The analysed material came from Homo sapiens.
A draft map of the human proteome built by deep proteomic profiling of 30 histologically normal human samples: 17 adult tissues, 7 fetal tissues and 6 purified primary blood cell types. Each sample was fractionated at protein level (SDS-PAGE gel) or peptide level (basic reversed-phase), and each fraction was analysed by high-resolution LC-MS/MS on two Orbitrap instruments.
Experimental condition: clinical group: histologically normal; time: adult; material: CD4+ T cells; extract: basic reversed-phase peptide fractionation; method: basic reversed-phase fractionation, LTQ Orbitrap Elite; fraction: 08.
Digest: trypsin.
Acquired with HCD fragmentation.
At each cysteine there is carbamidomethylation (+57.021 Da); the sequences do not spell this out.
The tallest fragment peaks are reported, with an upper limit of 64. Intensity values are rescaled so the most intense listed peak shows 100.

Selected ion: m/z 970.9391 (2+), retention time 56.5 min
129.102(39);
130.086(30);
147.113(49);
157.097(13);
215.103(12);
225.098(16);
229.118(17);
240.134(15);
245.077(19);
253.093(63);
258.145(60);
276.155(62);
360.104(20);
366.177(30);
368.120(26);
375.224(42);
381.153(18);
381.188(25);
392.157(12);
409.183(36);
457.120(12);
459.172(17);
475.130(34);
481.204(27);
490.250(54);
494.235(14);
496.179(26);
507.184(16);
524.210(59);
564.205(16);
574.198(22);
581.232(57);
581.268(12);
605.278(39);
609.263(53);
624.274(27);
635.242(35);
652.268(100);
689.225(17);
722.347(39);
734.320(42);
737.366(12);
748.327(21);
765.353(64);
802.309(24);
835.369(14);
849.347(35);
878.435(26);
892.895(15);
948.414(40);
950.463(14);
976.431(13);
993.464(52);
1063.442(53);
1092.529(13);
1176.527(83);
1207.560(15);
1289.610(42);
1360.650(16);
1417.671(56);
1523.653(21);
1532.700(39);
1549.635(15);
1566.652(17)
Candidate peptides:
* [+43.0058]-LDHDGAILDVDEDDVEK	99%
Chemical formula: C80H125N21O35 | Theoretical neutral mass: 1939.8647 Da | Mass error: -0.5 ppm | Share of listed intensity explained: 76% | Cleavages seen: 15 of 16 | Protein: Unconventional myosin-XVIIIa (MYO18A, Q92614) | Neutral mass: 1939.864 Da | Order not fixed by the main ion series: D2-H3
Assigned peaks: 129.10 -> a1, 130.09 -> y1-NH3, 147.11 -> y1, 157.10 -> b1, 215.10 -> int. DV, 225.10 -> int. DH-CO, 229.12 -> int. LD, 245.08 -> int. DE, 253.09 -> int. DH, 258.15 -> y2-H2O, 276.16 -> y2, 360.10 -> int. DED, 368.12 -> int. DHD, 375.22 -> y3, 381.15 -> int. HDGA, 381.19 -> a3, 409.18 -> b3, 459.17 -> int. DVDE, 475.13 -> int. DEDD, 490.25 -> y4, 524.21 -> b4, 581.23 -> b5, 605.28 -> y5, 624.27 -> a6, 652.27 -> b6, 734.32 -> y6, 765.35 -> b7, 849.35 -> y7, 878.44 -> b8, 892.90 -> y16(2+), 948.41 -> y8, 993.46 -> b9, 1063.44 -> y9, 1092.53 -> b10, 1176.53 -> y10, 1207.56 -> b11, 1289.61 -> y11, 1360.65 -> y12, 1417.67 -> y13, 1532.70 -> y14, 1566.65 -> b14